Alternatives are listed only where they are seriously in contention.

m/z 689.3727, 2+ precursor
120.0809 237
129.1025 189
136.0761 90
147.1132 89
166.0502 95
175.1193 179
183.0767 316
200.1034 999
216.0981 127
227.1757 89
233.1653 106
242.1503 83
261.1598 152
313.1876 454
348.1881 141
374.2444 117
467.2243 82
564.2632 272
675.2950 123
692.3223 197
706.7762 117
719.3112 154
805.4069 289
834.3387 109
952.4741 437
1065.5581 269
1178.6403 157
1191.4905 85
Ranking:
- AQLLFLQSESNK [99%]
Modified residues: none
Mass error: +0.6 ppm
Backbone bonds with an ion: 8 of 11
Protein's organism: Homo sapiens
Precursor neutral mass: 1376.731 Da
Fragment ions:
120.0809 237 imm F
129.1025 189 y1-18
136.0761 90 none
147.1132 89 y1
166.0502 95 none
175.1193 179 none
183.0767 316 b2-17
200.1034 999 b2
216.0981 127 internal-QS
227.1757 89 internal-LL
233.1653 106 internal-LF-28
242.1503 83 internal-QL
261.1598 152 internal-LF
313.1876 454 b3
348.1881 141 y3
374.2444 117 internal-LLF
467.2243 82 none
564.2632 272 y5
675.2950 123 y6-17
692.3223 197 y6
706.7762 117 none
719.3112 154 none
805.4069 289 y7
834.3387 109 none
952.4741 437 y8
1065.5581 269 y9
1178.6403 157 y10
1191.4905 85 none

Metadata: Species sampled: Homo sapiens. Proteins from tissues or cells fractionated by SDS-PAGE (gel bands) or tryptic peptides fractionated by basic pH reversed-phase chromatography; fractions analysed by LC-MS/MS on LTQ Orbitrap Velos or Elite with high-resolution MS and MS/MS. Sample conditions: clinical group: histologically normal; time: fetal; material: liver; extract: basic reversed-phase peptide fractionation; method: basic reversed-phase fractionation, LTQ Orbitrap Elite; fraction: 15. Which fragmentation method? HCD.